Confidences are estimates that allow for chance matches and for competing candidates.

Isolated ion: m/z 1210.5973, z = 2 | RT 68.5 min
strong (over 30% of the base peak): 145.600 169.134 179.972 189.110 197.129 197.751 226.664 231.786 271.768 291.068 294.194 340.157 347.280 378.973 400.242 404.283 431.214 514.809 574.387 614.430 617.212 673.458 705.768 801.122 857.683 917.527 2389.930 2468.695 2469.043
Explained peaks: 404.283 b(1) +[TMTpro]-V, 574.387 b(3) +GL, 673.458 b(4) +V, 917.527 b(6) +ED
Sequence: [TMTpro]-VGLVEDSPSTAGDGDDSPVVSL (60%)
Precursor neutral mass: 2419.180 Da

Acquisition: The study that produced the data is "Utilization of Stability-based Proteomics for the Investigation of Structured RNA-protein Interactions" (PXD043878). In terms of species, the sample is from Homo sapiens. Recorded for this sample: strain: LNCaP; material: nuclear lysate. The protease here was trypsin. Mass spectrometer: Orbitrap Exploris 480. Fragmentation method: HCD.